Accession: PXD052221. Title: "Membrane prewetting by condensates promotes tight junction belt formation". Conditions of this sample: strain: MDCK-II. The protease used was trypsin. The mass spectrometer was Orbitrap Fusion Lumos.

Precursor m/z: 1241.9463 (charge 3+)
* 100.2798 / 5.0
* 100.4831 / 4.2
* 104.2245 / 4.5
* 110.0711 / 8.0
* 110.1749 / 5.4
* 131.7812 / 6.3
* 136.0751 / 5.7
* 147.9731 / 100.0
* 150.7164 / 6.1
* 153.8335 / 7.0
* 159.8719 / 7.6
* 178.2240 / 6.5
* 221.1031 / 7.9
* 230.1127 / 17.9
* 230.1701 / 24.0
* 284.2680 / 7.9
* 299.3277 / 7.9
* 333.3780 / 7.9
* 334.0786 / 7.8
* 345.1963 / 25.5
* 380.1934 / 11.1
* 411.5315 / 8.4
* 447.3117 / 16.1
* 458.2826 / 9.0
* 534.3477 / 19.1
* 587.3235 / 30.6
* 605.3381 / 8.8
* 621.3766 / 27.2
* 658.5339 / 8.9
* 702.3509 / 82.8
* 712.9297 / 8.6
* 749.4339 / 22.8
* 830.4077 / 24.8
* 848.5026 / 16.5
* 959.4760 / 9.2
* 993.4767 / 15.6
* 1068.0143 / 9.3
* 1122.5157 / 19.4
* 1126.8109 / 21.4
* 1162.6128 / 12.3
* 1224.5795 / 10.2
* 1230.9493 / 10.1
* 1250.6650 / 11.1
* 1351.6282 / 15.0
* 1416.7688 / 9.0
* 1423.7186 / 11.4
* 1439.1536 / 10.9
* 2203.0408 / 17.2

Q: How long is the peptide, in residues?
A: It contains 29 residues.

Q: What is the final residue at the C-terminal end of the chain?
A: Lysine, K.

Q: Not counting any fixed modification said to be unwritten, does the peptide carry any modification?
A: The answer is yes: a TMT 6/10/11-plex tag on the N-terminus, deamidation on N4 and a TMT 6/10/11-plex tag on K29.

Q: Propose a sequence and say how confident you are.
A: [+229.1629]-DIEN[+0.9840]QYETQITQIEHEVSSSGQEVQSSAK[+229.1629] (98%)

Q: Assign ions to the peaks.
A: b4 702.3509, b3 587.3235, y4 621.3766, b1 345.1963, b5 830.4077, intact tag 230.1701, y5 749.4339, b7 1122.5157, y3 534.3477, TQ internal 230.1127, y6 848.5026, y2 447.3117, b6 993.4767, b9 1351.6282, y9 1162.6128, y12 1423.7186, IEH internal 380.1934, y16 2+ 959.4760, b2 458.2826, H immonium 110.0711, Y immonium 136.0751

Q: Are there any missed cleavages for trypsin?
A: No, none.

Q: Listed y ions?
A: y2, y3, y4, y5, y6, y9, y12 and y16.

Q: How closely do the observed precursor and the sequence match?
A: From the calculated m/z, 1241.9461, an error of +0.2 ppm follows.

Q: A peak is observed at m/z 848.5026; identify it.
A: For m/z 848.5026, the assignment is y6: the last 6 residues (VQSSAK), charge 1+.